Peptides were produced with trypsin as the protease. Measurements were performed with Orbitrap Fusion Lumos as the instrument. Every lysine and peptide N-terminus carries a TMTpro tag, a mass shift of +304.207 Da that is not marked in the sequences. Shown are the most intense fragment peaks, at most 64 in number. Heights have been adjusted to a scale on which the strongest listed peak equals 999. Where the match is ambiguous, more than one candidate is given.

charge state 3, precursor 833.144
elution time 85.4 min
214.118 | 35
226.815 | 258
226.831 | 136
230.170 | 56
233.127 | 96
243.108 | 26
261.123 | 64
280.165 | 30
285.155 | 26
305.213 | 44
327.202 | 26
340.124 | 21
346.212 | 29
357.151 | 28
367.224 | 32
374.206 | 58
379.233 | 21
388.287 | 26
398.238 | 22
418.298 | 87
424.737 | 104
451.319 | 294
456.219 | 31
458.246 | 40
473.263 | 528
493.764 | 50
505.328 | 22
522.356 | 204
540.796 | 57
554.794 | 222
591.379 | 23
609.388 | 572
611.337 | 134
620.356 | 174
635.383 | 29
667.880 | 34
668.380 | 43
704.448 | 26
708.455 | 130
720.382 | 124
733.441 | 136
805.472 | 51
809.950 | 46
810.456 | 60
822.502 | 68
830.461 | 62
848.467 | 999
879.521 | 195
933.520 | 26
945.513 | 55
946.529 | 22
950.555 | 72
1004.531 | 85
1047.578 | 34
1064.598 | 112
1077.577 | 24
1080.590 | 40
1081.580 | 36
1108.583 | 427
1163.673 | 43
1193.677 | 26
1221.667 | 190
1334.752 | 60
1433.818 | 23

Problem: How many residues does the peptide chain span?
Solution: The peptide has 18 residues.

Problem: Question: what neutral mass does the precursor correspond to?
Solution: 2496.410 Da, where the mass equals 3 times (m/z − 1.00728).

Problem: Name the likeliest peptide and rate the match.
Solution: ISDIDPYIIVNAGNVSAK
Estimated probability: 0.99

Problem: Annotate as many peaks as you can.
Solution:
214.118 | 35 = internal VN
226.815 | 258 = n/a
226.831 | 136 = n/a
230.170 | 56 = n/a
233.127 | 96 = internal PY-CO
243.108 | 26 = internal NAG
261.123 | 64 = internal PY
280.165 | 30 = n/a
285.155 | 26 = internal VNA
305.213 | 44 = cleaved tag
327.202 | 26 = internal IVN
340.124 | 21 = n/a
346.212 | 29 = n/a
357.151 | 28 = internal NAGN
367.224 | 32 = n/a
374.206 | 58 = internal PYI
379.233 | 21 = n/a
388.287 | 26 = n/a
398.238 | 22 = internal IVNA
418.298 | 87 = b1
424.737 | 104 = n/a
451.319 | 294 = y1
456.219 | 31 = n/a
458.246 | 40 = n/a
473.263 | 528 = n/a
493.764 | 50 = n/a
505.328 | 22 = b2
522.356 | 204 = y2
540.796 | 57 = n/a
554.794 | 222 = n/a
591.379 | 23 = y3-H2O
609.388 | 572 = y3
611.337 | 134 = n/a
620.356 | 174 = b3
635.383 | 29 = n/a
667.880 | 34 = n/a
668.380 | 43 = n/a
704.448 | 26 = n/a
708.455 | 130 = y4
720.382 | 124 = n/a
733.441 | 136 = b4
805.472 | 51 = y5-NH3
809.950 | 46 = n/a
810.456 | 60 = n/a
822.502 | 68 = y5
830.461 | 62 = b5-H2O
848.467 | 999 = b5
879.521 | 195 = y6
933.520 | 26 = n/a
945.513 | 55 = b6
946.529 | 22 = n/a
950.555 | 72 = y7
1004.531 | 85 = n/a
1047.578 | 34 = y8-NH3
1064.598 | 112 = y8
1077.577 | 24 = n/a
1080.590 | 40 = a7
1081.580 | 36 = n/a
1108.583 | 427 = b7
1163.673 | 43 = y9
1193.677 | 26 = a8
1221.667 | 190 = b8
1334.752 | 60 = b9
1433.818 | 23 = b10